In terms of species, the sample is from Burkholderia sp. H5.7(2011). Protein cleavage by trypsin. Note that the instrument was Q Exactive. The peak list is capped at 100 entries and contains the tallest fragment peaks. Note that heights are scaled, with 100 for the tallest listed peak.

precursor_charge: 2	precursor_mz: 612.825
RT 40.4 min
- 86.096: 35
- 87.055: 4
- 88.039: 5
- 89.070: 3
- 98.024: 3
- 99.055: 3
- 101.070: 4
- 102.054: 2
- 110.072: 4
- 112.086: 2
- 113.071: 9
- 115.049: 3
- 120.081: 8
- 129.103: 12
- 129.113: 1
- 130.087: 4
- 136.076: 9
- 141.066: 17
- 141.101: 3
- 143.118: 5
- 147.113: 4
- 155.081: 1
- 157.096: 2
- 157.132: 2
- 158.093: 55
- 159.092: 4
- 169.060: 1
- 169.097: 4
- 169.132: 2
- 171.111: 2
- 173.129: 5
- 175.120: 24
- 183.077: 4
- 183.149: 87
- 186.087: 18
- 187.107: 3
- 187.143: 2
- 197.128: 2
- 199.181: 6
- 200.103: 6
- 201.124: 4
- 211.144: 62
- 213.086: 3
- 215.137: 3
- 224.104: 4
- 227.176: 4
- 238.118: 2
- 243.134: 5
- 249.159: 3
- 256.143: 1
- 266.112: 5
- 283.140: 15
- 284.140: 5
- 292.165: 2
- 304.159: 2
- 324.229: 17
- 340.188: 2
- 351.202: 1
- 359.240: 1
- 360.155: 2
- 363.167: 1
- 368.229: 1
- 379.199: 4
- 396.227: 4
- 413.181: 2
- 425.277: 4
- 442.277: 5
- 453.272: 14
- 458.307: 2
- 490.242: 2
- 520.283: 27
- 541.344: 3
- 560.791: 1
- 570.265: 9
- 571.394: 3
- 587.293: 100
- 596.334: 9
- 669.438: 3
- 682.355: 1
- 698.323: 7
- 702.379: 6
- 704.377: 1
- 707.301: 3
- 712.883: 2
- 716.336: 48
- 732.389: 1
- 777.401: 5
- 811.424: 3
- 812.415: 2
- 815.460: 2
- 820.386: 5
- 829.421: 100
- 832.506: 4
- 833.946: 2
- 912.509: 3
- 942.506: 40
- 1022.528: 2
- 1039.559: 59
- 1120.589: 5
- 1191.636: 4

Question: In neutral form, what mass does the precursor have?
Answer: 1223.635 Da, found by subtracting 1.00728 from the m/z and multiplying the difference by 2.

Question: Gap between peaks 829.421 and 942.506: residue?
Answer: Peak-to-peak difference 113.085; matches leucine or isoleucine (L/I), residue mass 113.084.

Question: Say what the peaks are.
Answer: {"y1 +R": 175.12, "y2 +E": 304.16, "y3 +W": 490.24, "y4 +P": 587.29, "y5 +E": 716.34, "y6 +L": 829.42, "y7 +L": 942.51, "y8 +P": 1039.56, "y8++": 520.28, "b2 +NA": 186.09, "b3 +P": 283.14, "b4 +L": 396.23, "y4-NH3": 570.27, "y5-H2O": 698.32, "y8-NH3": 1022.53, "b2-NH3": 169.06, "b3-NH3": 266.11, "b4-NH3": 379.20, "a1": 87.06, "a2": 158.09, "a4": 368.23, "internal AP-CO": 141.10, "internal AP": 169.10, "internal PL-CO": 183.15, "internal LL-CO": 199.18, "internal PL": 211.14, "internal LE-CO": 215.14, "internal LL": 227.18, "internal LE": 243.13, "internal PW-CO": 256.14, "internal PW": 284.14, "internal PLL": 324.23, "internal LEP": 340.19, "internal EPW": 413.18, "internal PLLE": 453.27, "Imm-L/I": 86.10, "Imm-E": 102.05, "Imm-R-NH3": 112.09, "Imm-R": 129.11, "Imm-W": 159.09}

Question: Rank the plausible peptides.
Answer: NAPLLEPWER 0.99
Likely interfering peptide: AQYLGDPDFYKVPVAR, 3+, precursor 613.65. Ions: b2 200.10, b3 363.17, y4 442.28, y5 541.34, y6 669.44, y7 832.51